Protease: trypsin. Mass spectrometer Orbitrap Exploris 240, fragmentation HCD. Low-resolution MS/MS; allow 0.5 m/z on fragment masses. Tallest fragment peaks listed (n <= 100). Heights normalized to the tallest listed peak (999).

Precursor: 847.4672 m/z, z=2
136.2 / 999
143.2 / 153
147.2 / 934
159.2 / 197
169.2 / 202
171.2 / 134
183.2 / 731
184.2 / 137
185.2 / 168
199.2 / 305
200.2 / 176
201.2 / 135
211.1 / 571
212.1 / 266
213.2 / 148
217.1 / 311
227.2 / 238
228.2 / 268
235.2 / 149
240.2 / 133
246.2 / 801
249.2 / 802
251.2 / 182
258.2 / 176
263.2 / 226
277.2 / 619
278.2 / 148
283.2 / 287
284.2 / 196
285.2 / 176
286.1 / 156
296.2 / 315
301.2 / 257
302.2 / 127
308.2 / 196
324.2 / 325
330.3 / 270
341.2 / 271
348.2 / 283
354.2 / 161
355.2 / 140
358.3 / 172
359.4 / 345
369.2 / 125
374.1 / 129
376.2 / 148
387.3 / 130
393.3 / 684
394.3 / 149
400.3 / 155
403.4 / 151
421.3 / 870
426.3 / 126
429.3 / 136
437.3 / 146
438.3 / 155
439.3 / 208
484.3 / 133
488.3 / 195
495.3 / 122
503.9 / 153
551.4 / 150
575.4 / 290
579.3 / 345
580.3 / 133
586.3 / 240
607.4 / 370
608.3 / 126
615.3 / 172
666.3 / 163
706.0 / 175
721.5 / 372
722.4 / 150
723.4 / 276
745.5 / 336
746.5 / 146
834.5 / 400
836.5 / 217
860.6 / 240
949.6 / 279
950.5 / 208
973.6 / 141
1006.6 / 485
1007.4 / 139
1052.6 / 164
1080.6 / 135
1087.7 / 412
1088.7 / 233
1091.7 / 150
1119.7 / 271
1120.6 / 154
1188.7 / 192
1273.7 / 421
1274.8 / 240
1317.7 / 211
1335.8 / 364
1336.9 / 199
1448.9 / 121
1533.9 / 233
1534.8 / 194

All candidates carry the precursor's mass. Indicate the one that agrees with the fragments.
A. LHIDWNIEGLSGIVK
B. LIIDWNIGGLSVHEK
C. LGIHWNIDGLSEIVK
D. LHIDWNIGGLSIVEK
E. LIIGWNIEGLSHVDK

C, peptide LGIHWNIDGLSEIVK. Number of matched b and y ions: 9 for A, 2 for B, 23 for C, 12 for D and 2 for E.

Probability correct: 0.99
Fragment assignments: {"a2+": 143.2, "y1+": 147.2, "W immonium": 159.2, "b2+": 171.2, "y2-H2O+": 228.2, "y2+": 246.2, "y3-H2O+": 341.2, "y3+": 359.4, "a4+": 393.3, "b4+": 421.3, "y4+": 488.3, "y5+": 575.4, "b5+": 607.4, "b5+ iso1": 608.3, "y12++": 706.0, "b6+": 721.5, "b6+ iso1": 722.4, "y7+": 745.5, "y7+ iso1": 746.5, "b7+": 834.5, "y8+": 860.6, "b8+": 949.6, "b8+ iso1": 950.5, "y9+": 973.6, "b9+": 1006.6, "b9+ iso1": 1007.4, "y10+": 1087.7, "y10+ iso1": 1088.7, "a10+": 1091.7, "b10+": 1119.7, "b10+ iso1": 1120.6, "b11-H2O+": 1188.7, "y11+": 1273.7, "y11+ iso1": 1274.8, "b12-H2O+": 1317.7, "b12+": 1335.8, "b12+ iso1": 1336.9, "b13+": 1448.9}